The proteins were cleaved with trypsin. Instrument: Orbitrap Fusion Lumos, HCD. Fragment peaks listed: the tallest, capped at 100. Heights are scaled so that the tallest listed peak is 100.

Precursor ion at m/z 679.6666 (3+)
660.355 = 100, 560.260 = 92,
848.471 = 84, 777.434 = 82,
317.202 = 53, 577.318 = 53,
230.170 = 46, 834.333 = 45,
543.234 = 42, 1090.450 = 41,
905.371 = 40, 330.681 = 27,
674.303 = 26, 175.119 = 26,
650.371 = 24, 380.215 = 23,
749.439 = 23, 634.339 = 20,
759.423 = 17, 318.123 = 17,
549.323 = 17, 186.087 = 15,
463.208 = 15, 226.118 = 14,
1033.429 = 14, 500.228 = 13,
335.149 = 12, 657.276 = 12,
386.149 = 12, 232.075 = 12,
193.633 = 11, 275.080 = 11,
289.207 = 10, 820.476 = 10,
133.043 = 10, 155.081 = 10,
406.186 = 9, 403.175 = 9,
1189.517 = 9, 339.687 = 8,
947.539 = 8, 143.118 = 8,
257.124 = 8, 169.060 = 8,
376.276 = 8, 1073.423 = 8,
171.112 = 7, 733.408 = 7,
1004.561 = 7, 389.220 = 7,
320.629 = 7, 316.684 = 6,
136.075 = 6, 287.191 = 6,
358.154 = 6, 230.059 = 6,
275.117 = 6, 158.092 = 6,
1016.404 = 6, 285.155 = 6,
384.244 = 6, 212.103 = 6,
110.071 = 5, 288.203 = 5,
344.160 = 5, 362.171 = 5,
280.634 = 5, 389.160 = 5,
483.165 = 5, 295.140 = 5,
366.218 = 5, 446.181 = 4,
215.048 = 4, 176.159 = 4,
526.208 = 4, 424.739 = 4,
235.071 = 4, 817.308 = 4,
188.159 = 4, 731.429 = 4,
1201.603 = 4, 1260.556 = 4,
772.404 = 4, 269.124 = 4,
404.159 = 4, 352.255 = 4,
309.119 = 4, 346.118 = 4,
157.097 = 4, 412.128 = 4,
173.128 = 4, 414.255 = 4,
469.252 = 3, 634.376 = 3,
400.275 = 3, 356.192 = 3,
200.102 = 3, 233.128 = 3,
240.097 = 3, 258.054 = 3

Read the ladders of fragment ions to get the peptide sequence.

A precursor at m/z 679.6666 with charge 3+ means a neutral mass of 2035.978 Da.

Beginning at water plus a proton (19.018), read the y ions from the C-terminus:
y1 175.119: +156.101 = R
y2 335.149: +160.030 = C(+57.02)
y3 406.186: +71.037 = A
y4 463.208: +57.022 = G
y5 560.260: +97.052 = P
y6 674.303: +114.043 = N
y7 834.333: +160.030 = C(+57.02)
y8 905.371: +71.038 = A
y9 1033.429: +128.058 = Q
y10 1090.450: +57.021 = G
y11 1189.517: +99.067 = V
y12 1260.556: +71.039 = A
Beyond the last y ion, up to the whole peptide (MH+): 776.43 = an unresolved gap

b series, N-terminal residue first, counted from a proton (1.007):
b1 317.202: +316.195 = S with the terminal +229.16
b2 414.255: +97.053 = P
b3 577.318: +163.063 = Y
b5 777.434: +200.116 = maybe L/I + S, or T + V; order not shown
b6 848.471: +71.037 = A
b7 947.539: +99.068 = V
b8 1004.561: +57.022 = G

These steps get as far as [TMT6plex]-SPY[gap 200.116]AVGQAC[Carbamidomethyl]NPGAC[Carbamidomethyl]R, leaving the gaps open.

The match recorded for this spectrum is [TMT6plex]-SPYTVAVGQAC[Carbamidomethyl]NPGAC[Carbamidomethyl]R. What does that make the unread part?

200.116 = TV (calculated 200.116)
Peptide mass: 2035.977 Da (calculated).

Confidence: firm
Identified fragments:
  175.119 y1
  335.149 y2
  406.186 y3
  463.208 y4
  560.260 y5
  280.634 y5++
  674.303 y6
  834.333 y7
  905.371 y8
  1033.429 y9
  1090.450 y10
  1189.517 y11
  1260.556 y12
  317.202 b1
  414.255 b2
  577.318 b3
  777.434 b5
  848.471 b6
  947.539 b7
  1004.561 b8
  158.092 y1-NH3
  318.123 y2-NH3
  389.160 y3-NH3
  446.181 y4-NH3
  543.234 y5-NH3
  657.276 y6-NH3
  817.308 y7-NH3
  1016.404 y9-NH3
  1073.423 y10-NH3
  660.355 b4-H2O
  759.423 b5-H2O
  289.207 a1
  549.323 a3
  749.439 a5
  820.476 a6
  143.118 int VA-CO
  155.081 int PG
  157.097 int VG
  171.112 int VA
  186.087 int GQ
  200.102 int QA
  212.103 int NP
  226.118 int PGA
  232.075 int AC[Carbamidomethyl]
  257.124 int GQA
  269.124 int NPG
  275.080 int C[Carbamidomethyl]N
  285.155 int VGQ
  344.160 int PYT-H2O
  346.118 int AC[Carbamidomethyl]N
  356.192 int AVGQ
  362.171 int PYT
  386.149 int PGAC[Carbamidomethyl]
  133.043 imm(C(cam))
  136.075 imm(Y)
  230.170 cleaved tag